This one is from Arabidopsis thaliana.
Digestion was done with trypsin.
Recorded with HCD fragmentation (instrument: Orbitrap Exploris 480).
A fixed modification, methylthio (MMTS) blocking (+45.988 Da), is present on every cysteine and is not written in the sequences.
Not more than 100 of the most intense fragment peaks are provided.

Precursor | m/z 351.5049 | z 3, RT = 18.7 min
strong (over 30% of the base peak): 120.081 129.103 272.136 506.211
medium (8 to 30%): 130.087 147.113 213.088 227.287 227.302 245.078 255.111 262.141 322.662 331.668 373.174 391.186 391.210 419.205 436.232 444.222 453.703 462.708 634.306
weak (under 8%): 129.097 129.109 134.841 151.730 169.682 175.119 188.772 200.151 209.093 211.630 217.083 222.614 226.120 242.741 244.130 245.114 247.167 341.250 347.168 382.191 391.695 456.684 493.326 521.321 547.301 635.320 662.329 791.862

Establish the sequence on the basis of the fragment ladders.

The 3+ precursor at m/z 351.5049 corresponds to a neutral mass of 1051.493 Da.

y series read C-terminus first; origin at water plus a proton (19.018):
y1 147.113: +128.095 = K
y2 262.141: +115.028 = D
y3 391.186: +129.045 = E
y4 506.211: +115.025 = D
y5 634.306: +128.095 = K
What remains between the final y ion and the whole peptide (MH+)? 418.19 = unidentified residues

Start at 1.007 (a proton) and follow the b series from the N-terminus:
b2 272.136: +271.129 = a gap that may be D + R (this step gives no order)
b3 419.205: +147.069 = F
b4 547.301: +128.096 = K
b5 662.329: +115.028 = D
MH+ - H2O - last b ion: 372.16 = a mass that would fit W + W

These singly charged ions give only part of the sequence: <gap 271.129>FKDEDK.

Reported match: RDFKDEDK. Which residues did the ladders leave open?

RD accounts for the 271.129 gap (calc. 271.128).
Its calculated mass is 1051.493 Da, and the precursor gives 1051.493.

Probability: 99%
Peak annotations: 129.103 y1-H2O | 272.136 b2 | 120.081 immonium F | 506.211 y4 | 419.205 b3 | 262.141 y2 | 147.113 y1 | 130.087 y1-NH3 | 391.210 a3 | 255.111 b2-NH3 | 391.186 y3 | 331.668 b5^2 | 373.174 y3-H2O | 245.078 internal DE | 322.662 b5-H2O^2 | 453.703 b7^2 | 634.306 y5 | 547.301 b4 | 217.083 internal DE-CO | 662.329 b5 | 244.130 y2-H2O | 245.114 y2-NH3